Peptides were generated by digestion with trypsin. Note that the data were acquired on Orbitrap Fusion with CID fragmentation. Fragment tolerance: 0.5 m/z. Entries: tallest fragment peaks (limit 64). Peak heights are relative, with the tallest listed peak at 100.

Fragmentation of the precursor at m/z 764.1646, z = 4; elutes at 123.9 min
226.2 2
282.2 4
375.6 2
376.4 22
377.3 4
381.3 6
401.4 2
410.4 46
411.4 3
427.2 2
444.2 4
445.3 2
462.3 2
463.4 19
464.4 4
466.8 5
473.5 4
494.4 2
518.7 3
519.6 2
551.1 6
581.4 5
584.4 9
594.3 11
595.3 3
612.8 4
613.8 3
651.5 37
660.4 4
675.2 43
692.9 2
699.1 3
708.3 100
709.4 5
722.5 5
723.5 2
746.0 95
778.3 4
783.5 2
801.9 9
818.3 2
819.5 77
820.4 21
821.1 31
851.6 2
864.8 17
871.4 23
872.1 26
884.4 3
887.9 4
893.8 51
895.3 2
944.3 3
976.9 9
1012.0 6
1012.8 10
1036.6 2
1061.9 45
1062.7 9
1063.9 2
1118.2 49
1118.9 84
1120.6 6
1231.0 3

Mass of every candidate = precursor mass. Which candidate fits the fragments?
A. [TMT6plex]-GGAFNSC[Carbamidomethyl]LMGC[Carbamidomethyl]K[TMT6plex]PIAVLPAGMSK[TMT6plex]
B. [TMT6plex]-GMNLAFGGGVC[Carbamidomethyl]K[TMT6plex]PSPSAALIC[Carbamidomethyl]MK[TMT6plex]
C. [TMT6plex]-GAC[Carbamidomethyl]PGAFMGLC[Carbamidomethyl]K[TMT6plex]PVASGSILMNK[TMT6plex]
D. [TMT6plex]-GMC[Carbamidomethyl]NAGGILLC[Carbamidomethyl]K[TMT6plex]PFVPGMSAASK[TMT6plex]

A, namely [TMT6plex]-GGAFNSC[Carbamidomethyl]LMGC[Carbamidomethyl]K[TMT6plex]PIAVLPAGMSK[TMT6plex]. Tally of matched b and y ions: 16 for A, 4 for B, 4 for C and 8 for D.

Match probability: 99%
Explained peaks:
  376.4 y1
  463.4 y2
  594.3 y3
  651.5 y4
  722.5 y5
  819.5 y6
  410.4 y6++
  466.8 y7++
  944.3 y14++
  1036.6 b8
  584.4 b9++
  871.4 b12++
  976.9 b14++
  1012.0 b15++
  1061.9 b16++
  1118.2 b17++
  377.3 y1 13C
  464.4 y2 13C
  595.3 y3 13C
  723.5 y5 13C
  820.4 y6 13C